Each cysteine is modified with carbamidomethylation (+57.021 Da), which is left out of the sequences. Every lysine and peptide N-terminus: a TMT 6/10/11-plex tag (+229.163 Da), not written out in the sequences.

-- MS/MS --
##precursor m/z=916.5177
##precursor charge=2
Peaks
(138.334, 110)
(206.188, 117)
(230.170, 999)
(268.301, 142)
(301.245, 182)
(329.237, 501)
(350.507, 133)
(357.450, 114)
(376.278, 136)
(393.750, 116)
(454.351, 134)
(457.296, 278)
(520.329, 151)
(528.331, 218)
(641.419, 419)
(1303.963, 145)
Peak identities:
ion	m/z
y1 +K	376.278
y3 +GS	520.329
b1 +V	329.237
b2 +Q	457.296
b3 +A	528.331
b4 +L	641.419
a1	301.245
intact tag	230.170
Ranking:
1. VQALTQEGQGAGSK (confidence 0.90)
Molecular formula: C72[13C]8H136N20[15N]2O26 | Precursor mass error: +0.2 ppm | Backbone bonds with an ion: 6 of 13 | From protein: Ephrin type-A receptor 2 (EPHA2, P29317) | Location: 507-520 | Protein's organism: Homo sapiens | Residues the ladder does not order: T5-A11, G12-S13

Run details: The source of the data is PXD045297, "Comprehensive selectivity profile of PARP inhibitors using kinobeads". Derived from Homo sapiens. The sample: material: lysate mix of HEK293, K-562, HepG2 cells and placenta; method: kinobeads pull-down, TMT labelled. The protein sample was treated with trypsin for digestion.